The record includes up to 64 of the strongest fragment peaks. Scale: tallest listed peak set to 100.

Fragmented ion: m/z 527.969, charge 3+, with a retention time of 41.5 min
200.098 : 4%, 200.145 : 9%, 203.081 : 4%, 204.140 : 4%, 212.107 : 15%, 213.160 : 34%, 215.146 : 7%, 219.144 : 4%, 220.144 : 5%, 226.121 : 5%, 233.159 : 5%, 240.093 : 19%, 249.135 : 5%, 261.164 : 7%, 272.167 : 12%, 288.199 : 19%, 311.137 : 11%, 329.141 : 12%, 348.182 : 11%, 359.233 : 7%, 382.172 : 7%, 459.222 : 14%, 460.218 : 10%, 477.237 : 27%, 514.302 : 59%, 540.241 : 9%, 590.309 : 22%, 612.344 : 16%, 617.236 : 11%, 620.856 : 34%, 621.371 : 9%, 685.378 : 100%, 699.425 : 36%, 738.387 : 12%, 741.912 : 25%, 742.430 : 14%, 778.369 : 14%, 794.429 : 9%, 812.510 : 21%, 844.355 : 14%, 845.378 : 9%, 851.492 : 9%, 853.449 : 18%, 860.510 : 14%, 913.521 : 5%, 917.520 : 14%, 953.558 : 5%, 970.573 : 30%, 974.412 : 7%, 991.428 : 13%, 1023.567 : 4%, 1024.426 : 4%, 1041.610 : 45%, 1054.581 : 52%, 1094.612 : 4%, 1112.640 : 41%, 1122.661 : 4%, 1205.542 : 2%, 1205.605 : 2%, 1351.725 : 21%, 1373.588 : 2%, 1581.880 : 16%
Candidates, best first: {"VIEQAAGTLGKPELR": 0.65, "VLEQAAGTLGKPELR": 0.30}
These differ only by I and L, which have the same mass.
Precursor neutral mass: 1580.885 Da
Fragment assignments, assuming the first:
200.098 : 4% (unknown), 200.145 : 9% (unknown), 203.081 : 4% (unknown), 204.140 : 4% (unknown), 212.107 : 15% (unknown), 213.160 : 34% (b2), 215.146 : 7% (unknown), 219.144 : 4% (unknown), 220.144 : 5% (unknown), 226.121 : 5% (unknown), 233.159 : 5% (unknown), 240.093 : 19% (unknown), 249.135 : 5% (y4-NH3^2), 261.164 : 7% (unknown), 272.167 : 12% (unknown), 288.199 : 19% (y2), 311.137 : 11% (unknown), 329.141 : 12% (unknown), 348.182 : 11% (unknown), 359.233 : 7% (unknown), 382.172 : 7% (unknown), 459.222 : 14% (unknown), 460.218 : 10% (unknown), 477.237 : 27% (unknown), 514.302 : 59% (y4), 540.241 : 9% (unknown), 590.309 : 22% (unknown), 612.344 : 16% (b6), 617.236 : 11% (unknown), 620.856 : 34% (y12^2), 621.371 : 9% (unknown), 685.378 : 100% (y13^2), 699.425 : 36% (y6), 738.387 : 12% (unknown), 741.912 : 25% (y14^2), 742.430 : 14% (unknown), 778.369 : 14% (unknown), 794.429 : 9% (unknown), 812.510 : 21% (y7), 844.355 : 14% (unknown), 845.378 : 9% (unknown), 851.492 : 9% (unknown), 853.449 : 18% (unknown), 860.510 : 14% (unknown), 913.521 : 5% (unknown), 917.520 : 14% (unknown), 953.558 : 5% (y9-NH3), 970.573 : 30% (y9), 974.412 : 7% (unknown), 991.428 : 13% (unknown), 1023.567 : 4% (unknown), 1024.426 : 4% (unknown), 1041.610 : 45% (y10), 1054.581 : 52% (unknown), 1094.612 : 4% (y11-H2O), 1112.640 : 41% (y11), 1122.661 : 4% (unknown), 1205.542 : 2% (unknown), 1205.605 : 2% (unknown), 1351.725 : 21% (y13-H2O), 1373.588 : 2% (unknown), 1581.880 : 16% (unknown)

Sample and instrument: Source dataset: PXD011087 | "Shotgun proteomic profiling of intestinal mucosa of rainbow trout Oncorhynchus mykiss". organism=Oncorhynchus mykiss. Rainbow trout were bath-exposed to Yersinia ruckeri biotype 1 (CSF007-82) or biotype 2 (A7959-11), or mock-exposed to sterile broth, and the posterior intestinal mucosa was sampled to profile proteome changes. Pools of three fish form three biological replicates per group; these runs are the information-dependent acquisition runs at 3 days post exposure. The sample: material: posterior intestinal mucosa; treatment: Yersinia ruckeri biotype 1 (CSF007-82) bath exposure; time: 3 days post exposure; extract: FASP tryptic digest. The protein sample was treated with trypsin for digestion. Which instrument? TripleTOF 5600.